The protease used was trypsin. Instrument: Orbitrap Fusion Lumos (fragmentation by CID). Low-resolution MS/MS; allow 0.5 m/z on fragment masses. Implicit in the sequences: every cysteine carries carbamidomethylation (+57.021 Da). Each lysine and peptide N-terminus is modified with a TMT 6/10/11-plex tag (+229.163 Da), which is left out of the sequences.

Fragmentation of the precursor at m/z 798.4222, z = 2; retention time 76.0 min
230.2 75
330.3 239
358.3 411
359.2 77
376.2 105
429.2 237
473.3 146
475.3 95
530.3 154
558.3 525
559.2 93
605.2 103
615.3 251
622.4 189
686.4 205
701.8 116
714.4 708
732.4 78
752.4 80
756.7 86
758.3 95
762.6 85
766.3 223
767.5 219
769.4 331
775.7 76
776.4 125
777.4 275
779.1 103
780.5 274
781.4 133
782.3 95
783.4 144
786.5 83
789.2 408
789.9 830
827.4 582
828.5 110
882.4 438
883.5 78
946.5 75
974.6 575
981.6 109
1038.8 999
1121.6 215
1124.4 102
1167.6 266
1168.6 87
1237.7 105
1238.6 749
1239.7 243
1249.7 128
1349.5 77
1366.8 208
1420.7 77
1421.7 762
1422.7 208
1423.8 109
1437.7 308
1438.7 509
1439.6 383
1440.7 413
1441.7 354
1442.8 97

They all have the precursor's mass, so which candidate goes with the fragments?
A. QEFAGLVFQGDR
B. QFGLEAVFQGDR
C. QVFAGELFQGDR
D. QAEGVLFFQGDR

QAEGVLFFQGDR, option D. Totals of matched b and y ions: 9 for A, 8 for B, 9 for C and 18 for D.

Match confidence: 99%
Identified fragments: a1 = 330.3; b1 = 358.3; b1 M+1 = 359.2; y6-18^2 = 376.2; b2 = 429.2; y4 = 475.3; a3 = 530.3; b3 = 558.3; b3 M+1 = 559.2; y5-17 = 605.2; b4 = 615.3; y5 = 622.4; a5 = 686.4; b5 = 714.4; y6-17 = 752.4; y6 = 769.4; precursor-18^2 = 789.2; b6 = 827.4; b6 M+1 = 828.5; y7 = 882.4; y7 M+1 = 883.5; a7 = 946.5; b7 = 974.6; y8 = 981.6; b8 = 1121.6; y10 = 1167.6; y10 M+1 = 1168.6; y11 = 1238.6; y11 M+1 = 1239.7; b9 = 1249.7; b11 = 1421.7; b11 M+1 = 1422.7